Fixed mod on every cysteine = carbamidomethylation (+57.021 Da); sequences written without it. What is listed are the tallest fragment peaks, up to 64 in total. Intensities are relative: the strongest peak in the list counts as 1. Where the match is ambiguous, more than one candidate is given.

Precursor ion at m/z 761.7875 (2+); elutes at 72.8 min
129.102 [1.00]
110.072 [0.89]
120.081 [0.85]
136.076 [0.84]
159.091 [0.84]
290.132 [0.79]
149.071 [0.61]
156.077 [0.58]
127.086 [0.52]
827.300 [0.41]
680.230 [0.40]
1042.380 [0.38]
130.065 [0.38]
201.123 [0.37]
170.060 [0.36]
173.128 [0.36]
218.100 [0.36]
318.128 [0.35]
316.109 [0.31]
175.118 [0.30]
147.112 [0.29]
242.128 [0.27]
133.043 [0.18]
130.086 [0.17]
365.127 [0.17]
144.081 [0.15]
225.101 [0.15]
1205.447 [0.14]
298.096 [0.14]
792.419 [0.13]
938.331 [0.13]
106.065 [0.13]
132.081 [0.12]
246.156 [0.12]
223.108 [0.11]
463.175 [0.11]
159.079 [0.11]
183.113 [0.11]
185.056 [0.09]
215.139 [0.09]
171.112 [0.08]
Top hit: WMYSQFGCFCH
Conf.: 99%
Molecular formula: C69H87N17O17S3; Calculated monoisotopic mass: 1521.5628 Da; Mass error: -1.5 ppm; Matched intensity: 54%; Residues whose order the peaks leave open: W1-M2, S4-Q5, G7-C8
Peak annotations: 110.072 -> imm. H; 120.081 -> imm. F; 136.076 -> imm. Y; 159.091 -> imm. W; 290.132 -> a2; 156.077 -> y1; 827.300 -> y6; 680.230 -> y5; 1042.380 -> y8; 318.128 -> b2; 316.109 -> y2; 133.043 -> imm. C(cam); 365.127 -> int(FGC); 1205.447 -> y9; 298.096 -> y2-18; 938.331 -> y7-17; 463.175 -> y3

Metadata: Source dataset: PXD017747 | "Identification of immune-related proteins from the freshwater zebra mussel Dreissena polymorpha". organism=Dreissena polymorpha. The protease used was trypsin. Data were collected on Q Exactive HF.